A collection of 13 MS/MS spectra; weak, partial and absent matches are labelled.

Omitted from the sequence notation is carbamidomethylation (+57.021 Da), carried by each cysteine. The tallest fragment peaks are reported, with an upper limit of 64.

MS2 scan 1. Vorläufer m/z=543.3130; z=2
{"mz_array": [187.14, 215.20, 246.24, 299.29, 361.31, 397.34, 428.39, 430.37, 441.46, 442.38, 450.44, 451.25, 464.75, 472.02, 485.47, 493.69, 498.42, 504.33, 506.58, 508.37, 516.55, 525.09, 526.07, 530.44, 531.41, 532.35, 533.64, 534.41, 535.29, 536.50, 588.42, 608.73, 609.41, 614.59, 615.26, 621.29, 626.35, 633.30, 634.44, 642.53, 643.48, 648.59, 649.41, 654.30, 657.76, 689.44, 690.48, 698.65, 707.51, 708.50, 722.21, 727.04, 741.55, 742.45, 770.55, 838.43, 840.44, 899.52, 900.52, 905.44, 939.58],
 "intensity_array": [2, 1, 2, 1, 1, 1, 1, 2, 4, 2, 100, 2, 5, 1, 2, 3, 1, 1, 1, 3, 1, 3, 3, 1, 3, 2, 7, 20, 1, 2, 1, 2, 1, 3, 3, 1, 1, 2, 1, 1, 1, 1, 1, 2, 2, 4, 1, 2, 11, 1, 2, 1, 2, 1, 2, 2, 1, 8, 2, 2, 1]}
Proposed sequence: VQLTSPVDVK
Reliability: about even
Peak assignments:
246.24 → y2 +VK
493.69 → y9^2
707.51 → b7-H2O
534.41 → prec-H2O^2
708.50 → b7-H2O 13C

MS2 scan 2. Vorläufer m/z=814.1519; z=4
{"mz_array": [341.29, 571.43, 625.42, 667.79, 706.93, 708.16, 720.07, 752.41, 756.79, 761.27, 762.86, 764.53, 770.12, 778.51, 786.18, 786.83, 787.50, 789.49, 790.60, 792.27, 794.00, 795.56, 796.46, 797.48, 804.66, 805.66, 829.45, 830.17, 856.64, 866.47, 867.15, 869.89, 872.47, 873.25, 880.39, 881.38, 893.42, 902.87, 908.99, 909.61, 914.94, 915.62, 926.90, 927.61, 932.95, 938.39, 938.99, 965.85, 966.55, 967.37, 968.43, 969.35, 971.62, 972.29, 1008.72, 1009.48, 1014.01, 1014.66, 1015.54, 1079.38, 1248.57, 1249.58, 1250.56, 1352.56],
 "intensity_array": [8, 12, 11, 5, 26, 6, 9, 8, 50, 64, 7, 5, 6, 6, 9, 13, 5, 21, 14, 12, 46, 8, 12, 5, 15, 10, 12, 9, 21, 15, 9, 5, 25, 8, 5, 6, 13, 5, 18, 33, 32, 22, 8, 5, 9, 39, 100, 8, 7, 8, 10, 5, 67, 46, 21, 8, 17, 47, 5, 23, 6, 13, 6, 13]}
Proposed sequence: unassigned

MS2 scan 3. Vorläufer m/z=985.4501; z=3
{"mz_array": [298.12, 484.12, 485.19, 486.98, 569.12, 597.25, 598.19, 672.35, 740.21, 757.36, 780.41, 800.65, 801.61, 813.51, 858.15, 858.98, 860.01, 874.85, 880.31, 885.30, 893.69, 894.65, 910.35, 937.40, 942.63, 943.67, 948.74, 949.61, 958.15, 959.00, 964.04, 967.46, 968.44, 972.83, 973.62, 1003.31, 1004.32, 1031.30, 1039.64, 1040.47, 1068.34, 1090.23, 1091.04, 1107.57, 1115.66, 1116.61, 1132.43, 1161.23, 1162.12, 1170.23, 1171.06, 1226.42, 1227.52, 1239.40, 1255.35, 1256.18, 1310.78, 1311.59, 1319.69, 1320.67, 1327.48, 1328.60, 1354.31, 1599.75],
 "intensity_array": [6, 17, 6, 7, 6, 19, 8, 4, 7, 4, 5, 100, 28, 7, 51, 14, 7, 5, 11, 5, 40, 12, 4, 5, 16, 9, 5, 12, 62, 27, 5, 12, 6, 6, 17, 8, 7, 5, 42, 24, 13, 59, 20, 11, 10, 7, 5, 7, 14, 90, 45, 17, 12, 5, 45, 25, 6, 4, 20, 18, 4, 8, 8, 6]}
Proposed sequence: none found

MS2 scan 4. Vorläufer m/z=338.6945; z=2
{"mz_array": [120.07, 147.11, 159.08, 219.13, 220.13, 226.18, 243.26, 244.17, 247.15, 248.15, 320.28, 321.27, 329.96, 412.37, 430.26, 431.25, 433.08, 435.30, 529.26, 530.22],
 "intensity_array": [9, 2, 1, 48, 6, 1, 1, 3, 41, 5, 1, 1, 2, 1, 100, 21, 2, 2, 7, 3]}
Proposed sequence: unassigned

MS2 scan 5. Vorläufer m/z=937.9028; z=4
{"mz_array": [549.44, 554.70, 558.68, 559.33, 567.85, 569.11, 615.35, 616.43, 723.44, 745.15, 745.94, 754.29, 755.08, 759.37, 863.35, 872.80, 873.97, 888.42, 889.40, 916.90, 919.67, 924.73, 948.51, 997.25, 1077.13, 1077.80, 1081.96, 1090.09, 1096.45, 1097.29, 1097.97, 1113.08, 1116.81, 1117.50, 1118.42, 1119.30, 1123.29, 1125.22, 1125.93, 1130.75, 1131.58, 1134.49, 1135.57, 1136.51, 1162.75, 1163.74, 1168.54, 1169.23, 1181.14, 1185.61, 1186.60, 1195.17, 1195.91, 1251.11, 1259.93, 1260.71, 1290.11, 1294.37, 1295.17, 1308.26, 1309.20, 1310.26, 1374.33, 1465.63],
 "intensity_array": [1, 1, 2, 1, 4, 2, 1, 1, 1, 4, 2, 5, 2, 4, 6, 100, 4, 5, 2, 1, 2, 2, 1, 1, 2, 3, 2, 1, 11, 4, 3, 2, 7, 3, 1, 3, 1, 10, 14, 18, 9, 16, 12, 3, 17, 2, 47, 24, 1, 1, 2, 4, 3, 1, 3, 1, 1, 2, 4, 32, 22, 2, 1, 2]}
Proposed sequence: no reliable match

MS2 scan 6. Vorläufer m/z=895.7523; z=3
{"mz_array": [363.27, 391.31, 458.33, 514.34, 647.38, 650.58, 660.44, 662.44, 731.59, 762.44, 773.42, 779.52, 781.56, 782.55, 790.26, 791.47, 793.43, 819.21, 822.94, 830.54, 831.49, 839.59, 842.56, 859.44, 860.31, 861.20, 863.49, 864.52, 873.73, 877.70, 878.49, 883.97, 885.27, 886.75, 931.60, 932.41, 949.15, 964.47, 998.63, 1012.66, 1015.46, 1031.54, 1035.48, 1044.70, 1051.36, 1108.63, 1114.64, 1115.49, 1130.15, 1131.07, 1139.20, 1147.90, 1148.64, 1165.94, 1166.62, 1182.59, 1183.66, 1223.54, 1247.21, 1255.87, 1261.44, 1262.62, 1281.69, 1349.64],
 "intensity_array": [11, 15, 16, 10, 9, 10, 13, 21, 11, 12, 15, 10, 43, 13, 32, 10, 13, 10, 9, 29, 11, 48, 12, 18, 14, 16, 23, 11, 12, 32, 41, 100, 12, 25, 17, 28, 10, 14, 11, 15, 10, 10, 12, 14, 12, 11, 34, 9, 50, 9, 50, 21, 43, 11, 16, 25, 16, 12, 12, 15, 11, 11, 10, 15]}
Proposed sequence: no peptide assigned

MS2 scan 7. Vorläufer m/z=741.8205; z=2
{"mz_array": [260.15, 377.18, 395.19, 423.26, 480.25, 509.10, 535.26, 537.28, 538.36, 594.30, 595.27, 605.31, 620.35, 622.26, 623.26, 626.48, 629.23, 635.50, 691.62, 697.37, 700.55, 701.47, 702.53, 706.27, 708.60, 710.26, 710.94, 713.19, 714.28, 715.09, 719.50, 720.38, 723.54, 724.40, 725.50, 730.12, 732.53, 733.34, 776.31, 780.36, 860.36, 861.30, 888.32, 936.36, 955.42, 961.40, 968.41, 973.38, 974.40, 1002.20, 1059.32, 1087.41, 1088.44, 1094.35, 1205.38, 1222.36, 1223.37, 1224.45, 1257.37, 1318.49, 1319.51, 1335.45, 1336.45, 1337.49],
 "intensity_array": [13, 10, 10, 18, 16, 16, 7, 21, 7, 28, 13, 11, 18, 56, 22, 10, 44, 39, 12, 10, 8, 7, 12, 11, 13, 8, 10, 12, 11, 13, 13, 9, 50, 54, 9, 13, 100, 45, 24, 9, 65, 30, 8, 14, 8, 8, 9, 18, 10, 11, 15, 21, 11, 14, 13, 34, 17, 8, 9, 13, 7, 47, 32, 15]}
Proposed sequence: CMETTPSLACANK
Reliability: about even
Peak assignments:
860.36 → y8
961.40 → y9 +T
1222.36 → b11
605.31 → b5-H2O
973.38 → b9-H2O
1318.49 → b12-H2O
732.53 → prec-H2O^2
861.30 → y8 13C
974.40 → b9-H2O 13C
1223.37 → b11 13C

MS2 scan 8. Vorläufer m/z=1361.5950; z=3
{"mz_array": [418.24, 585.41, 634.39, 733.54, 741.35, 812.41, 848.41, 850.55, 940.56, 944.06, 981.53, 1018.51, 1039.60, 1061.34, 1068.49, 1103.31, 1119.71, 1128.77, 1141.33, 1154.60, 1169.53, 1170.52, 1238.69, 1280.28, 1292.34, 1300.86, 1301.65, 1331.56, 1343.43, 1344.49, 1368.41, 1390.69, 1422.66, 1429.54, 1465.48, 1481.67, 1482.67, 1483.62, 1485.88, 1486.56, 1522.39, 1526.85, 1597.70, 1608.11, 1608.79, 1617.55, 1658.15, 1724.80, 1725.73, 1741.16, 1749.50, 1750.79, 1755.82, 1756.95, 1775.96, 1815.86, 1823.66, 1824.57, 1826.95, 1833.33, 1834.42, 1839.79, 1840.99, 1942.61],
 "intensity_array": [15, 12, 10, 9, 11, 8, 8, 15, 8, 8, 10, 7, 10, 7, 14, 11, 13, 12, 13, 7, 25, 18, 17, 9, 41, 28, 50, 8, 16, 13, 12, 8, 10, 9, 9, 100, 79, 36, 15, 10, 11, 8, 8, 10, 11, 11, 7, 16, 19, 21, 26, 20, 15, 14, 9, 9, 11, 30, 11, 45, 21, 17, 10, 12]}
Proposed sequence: unidentified

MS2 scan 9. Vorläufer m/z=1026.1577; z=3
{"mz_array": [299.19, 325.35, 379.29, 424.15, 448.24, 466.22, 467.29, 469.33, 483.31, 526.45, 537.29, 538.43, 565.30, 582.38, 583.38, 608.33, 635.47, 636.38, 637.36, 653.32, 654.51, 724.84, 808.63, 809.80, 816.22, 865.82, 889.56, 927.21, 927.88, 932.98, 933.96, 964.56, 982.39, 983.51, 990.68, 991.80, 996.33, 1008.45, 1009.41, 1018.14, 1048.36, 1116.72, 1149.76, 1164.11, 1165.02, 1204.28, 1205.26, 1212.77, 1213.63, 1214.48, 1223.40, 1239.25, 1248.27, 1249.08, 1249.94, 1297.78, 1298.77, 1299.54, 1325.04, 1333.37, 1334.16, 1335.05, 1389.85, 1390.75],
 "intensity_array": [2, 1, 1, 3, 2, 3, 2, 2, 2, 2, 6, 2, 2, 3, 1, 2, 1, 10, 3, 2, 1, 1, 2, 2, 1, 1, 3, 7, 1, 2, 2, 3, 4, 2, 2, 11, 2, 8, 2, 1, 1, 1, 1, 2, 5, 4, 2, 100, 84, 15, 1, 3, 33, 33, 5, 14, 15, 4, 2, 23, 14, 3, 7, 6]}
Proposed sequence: NALLAVAPPGMHQVQTMACGACSIEHGQK
Reliability: highly likely
Modified residues: only the fixed ones
Monoisotopic mass: 3075.4511 Da
Backbone bonds with an ion: 6 of 28
Peak assignments:
1212.77 → y22^2
1248.27 → y23^2 +A
1297.78 → y24^2 +V
1333.37 → y25^2 +A
1389.85 → y26^2 +L
964.56 → y27^3 +L
582.38 → b6
1239.25 → y23-H2O^2
466.22 → b5-NH3
565.30 → b6-NH3
636.38 → b7-NH3
637.36 → b7-NH3 13C

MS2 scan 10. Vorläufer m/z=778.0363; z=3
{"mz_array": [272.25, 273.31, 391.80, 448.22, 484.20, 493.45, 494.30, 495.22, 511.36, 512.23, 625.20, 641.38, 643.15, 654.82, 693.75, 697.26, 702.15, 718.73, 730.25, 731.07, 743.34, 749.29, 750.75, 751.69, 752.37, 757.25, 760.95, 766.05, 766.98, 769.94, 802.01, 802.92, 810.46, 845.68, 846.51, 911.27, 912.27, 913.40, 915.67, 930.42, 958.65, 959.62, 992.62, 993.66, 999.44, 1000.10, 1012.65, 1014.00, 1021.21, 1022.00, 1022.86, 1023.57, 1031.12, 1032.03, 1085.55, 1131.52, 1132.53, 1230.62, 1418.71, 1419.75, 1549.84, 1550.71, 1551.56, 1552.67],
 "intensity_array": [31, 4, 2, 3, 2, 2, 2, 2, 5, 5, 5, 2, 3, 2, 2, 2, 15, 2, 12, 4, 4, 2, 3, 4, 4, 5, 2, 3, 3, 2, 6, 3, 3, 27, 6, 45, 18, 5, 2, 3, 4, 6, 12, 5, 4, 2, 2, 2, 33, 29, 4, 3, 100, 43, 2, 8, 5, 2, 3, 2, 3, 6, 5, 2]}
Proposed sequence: SGM(ox)GYMSTVGYTGIEPGIKDPR
Reliability: highly likely
Modified residues: oxidation on M3
Monoisotopic mass: 2331.0875 Da
Backbone bonds with an ion: 10 of 21
Peak assignments:
272.25 → y2 +PR
391.80 → y7^2
702.15 → y13^2
751.69 → y14^2 +V
802.01 → y15^2 +T
845.68 → y16^2 +S
911.27 → y17^2 +M
992.62 → y18^2 +Y
1021.21 → y19^2 +G
512.23 → b5
643.15 → b6 +M
730.25 → b7 +S
930.42 → b9 +TV
654.82 → b13^2
1550.71 → b15 +IE
1031.12 → b20^2
1085.55 → y20-H2O^2
625.20 → b6-H2O
766.98 → b15-H2O^2
484.20 → a5
731.07 → b7 13C
1551.56 → b15 13C

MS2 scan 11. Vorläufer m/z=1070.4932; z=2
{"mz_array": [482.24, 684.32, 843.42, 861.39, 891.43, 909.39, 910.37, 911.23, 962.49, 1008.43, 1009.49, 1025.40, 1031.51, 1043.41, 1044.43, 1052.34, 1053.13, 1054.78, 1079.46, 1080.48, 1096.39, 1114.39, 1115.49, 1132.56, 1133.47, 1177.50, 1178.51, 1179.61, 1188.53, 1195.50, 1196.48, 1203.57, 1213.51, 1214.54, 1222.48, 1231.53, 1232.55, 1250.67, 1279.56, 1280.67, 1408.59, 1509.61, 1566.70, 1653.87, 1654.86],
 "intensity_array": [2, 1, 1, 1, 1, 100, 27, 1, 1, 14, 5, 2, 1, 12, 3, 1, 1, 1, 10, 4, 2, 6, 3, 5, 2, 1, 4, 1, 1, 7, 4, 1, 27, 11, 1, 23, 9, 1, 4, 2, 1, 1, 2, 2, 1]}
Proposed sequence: GGSDVASGTETVAVPQSDGSYR
Reliability: almost certain
Modified residues: none
Monoisotopic mass: 2138.9716 Da
Backbone bonds with an ion: 7 of 21
Peak assignments:
482.24 → y4
909.39 → y8
1008.43 → y9 +V
1079.46 → y10 +A
1178.51 → y11 +V
1279.56 → y12 +T
1653.87 → y16
1132.56 → b13
1231.53 → b14 +V
1043.41 → b12-H2O
1114.39 → b13-H2O
1213.51 → b14-H2O
910.37 → y8 13C
1009.49 → y9 13C
1080.48 → y10 13C
1133.47 → b13 13C
1179.61 → y11 13C
1214.54 → b14-H2O 13C
1232.55 → b14 13C
1280.67 → y12 13C
1654.86 → y16 13C

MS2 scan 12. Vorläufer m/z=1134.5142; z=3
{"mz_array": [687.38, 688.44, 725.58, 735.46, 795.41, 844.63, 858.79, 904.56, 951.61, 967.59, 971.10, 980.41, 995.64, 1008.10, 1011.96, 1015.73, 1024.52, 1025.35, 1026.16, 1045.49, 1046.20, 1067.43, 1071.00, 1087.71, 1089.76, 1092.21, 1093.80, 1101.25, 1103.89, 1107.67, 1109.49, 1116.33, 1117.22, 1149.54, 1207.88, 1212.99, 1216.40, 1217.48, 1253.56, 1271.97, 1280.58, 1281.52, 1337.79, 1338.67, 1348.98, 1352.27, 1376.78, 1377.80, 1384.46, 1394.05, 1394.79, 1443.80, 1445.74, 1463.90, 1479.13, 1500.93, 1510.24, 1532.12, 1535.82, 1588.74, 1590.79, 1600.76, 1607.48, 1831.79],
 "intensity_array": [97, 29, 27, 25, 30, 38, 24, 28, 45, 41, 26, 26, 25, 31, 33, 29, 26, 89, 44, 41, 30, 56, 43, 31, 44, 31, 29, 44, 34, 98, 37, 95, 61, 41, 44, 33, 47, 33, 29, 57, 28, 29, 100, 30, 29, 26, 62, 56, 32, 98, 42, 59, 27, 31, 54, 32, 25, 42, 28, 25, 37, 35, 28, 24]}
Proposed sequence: no confident match

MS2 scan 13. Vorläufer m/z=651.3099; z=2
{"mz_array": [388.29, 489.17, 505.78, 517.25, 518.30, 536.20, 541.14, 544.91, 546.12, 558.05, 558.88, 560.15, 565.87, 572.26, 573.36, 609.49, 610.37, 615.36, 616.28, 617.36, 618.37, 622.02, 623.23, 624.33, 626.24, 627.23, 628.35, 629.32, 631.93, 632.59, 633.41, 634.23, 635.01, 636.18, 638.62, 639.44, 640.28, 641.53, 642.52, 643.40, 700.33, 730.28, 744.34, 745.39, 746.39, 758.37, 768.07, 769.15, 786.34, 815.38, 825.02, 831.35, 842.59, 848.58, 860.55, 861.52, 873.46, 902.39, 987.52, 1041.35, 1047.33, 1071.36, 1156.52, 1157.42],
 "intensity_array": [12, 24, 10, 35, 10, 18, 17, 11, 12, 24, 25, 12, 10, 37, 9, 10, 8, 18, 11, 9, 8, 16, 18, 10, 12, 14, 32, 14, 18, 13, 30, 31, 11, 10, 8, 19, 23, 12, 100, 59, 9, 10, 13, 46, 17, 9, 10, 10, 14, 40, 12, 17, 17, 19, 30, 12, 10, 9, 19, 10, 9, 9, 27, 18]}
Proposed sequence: no confident match

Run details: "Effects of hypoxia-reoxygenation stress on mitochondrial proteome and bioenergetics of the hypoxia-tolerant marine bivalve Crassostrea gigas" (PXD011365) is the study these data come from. Taxon: Magallana gigas. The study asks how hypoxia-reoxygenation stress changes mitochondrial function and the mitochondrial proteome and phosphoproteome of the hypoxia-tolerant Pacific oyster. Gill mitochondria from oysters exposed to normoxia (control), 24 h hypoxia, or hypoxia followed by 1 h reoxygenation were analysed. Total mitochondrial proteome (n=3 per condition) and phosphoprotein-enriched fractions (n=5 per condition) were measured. Experimental condition: material: gill mitochondria; extract: phosphoprotein-enriched mitochondrial proteins. Protease used: trypsin. Fragment m/z values are accurate only to about 0.5.